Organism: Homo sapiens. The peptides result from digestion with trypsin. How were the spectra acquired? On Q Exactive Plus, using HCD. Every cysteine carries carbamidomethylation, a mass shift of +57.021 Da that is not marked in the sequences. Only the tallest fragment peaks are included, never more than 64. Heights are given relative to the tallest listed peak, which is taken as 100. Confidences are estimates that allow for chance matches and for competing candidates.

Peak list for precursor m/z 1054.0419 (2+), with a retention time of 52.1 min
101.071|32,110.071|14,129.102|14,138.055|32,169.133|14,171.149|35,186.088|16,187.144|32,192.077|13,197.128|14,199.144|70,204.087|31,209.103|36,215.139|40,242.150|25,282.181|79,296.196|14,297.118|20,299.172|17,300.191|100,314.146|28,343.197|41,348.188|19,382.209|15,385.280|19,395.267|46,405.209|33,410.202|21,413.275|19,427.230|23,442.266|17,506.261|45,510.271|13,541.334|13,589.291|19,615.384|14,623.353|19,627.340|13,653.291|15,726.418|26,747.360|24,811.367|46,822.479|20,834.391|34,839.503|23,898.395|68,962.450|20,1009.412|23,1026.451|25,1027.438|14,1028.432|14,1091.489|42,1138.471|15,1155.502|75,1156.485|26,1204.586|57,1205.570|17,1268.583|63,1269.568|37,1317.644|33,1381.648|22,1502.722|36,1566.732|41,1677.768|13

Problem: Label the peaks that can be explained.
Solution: 348.188: y4 | 405.209: y5 +G | 506.261: y6 +T | 653.291: y7 +M[Oxidation] | 811.367: y9 +GT | 898.395: y10 +S | 1026.451: y11 +Q | 1155.502: y12 +E | 1268.583: y13 +I | 1381.648: y14 +I | 1566.732: y16 +GQ | 199.144: b2 +VV | 300.191: b3 +T | 413.275: b4 +L | 541.334: b5 +Q | 726.418: b7 +GQ | 839.503: b8 +I | 129.102: y1-H2O | 589.291: y7-CH4SO | 747.360: y9-CH4SO | 834.391: y10-CH4SO | 962.450: y11-CH4SO | 1009.412: y11-NH3 | 1091.489: y12-CH4SO | 1138.471: y12-NH3 | 1204.586: y13-CH4SO | 1677.768: y17-NH3 | 282.181: b3-H2O | 395.267: b4-H2O | 822.479: b8-NH3 | 171.149: a2 | 385.280: a4 | 186.088: internal-QG | 187.144: internal-TL-CO | 197.128: internal-TL-H2O | 215.139: internal-TL | 242.150: internal-LQ | 299.172: internal-LQG | 314.146: internal-QGQ | 343.197: internal-TLQ | 427.230: internal-LQGQ | 442.266: internal-VTLQ | 101.071: imm Q

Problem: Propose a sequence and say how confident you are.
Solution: VVTLQGQIIEQSGTM[Oxidation]TGGGSK [very high]

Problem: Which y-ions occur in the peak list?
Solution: y4, y5, y6, y7, y9, y10, y11, y12, y13, y14 and y16.

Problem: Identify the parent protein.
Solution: Structural maintenance of chromosomes protein 4 (SMC4, Q9NTJ3), residues 737 to 757.